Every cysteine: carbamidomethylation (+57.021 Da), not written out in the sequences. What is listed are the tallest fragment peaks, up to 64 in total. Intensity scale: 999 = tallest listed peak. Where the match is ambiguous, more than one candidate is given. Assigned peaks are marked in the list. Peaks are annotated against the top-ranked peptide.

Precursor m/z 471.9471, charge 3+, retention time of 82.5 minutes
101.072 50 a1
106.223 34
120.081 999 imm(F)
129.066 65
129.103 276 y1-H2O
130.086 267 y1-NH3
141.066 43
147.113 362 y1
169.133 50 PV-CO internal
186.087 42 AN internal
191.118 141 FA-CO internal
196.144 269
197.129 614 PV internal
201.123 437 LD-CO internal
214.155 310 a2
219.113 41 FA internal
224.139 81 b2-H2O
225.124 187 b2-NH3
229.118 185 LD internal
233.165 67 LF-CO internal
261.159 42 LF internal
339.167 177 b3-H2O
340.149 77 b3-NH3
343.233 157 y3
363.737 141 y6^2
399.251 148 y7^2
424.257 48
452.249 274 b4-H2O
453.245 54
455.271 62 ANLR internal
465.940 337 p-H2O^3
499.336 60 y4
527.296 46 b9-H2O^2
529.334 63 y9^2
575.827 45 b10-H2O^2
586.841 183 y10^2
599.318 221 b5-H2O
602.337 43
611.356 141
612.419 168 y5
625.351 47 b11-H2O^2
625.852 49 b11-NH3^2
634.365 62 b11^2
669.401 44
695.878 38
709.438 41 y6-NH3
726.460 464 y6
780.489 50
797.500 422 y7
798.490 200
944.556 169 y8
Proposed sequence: QLDLFANLRPVK
Probability: 99%
Lower-ranked matches: none
Mods: none | Calculated monoisotopic mass: 1412.8140 Da | Mass error: +3.9 ppm | Backbone bonds with an ion: 9 of 11 | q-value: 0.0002 | From protein: 3-isopropylmalate dehydrogenase (leuB, P05645) | Residues: 98-109 | Order taken from the database: Q1-L2, P10-V11

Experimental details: Species in the dataset: Escherichia coli and Bacillus subtilis subsp. subtilis 6051-HGW. Sample conditions: strain: ATCC 6051; material: cells; medium: Bacillus minimal medium with glucose; treatment: glucose-2-13C labeling; dose: 0% 13C2 glucose (natural abundance). Proteins were cut into peptides with trypsin. MS/MS on Q Exactive Plus, fragmentation by HCD.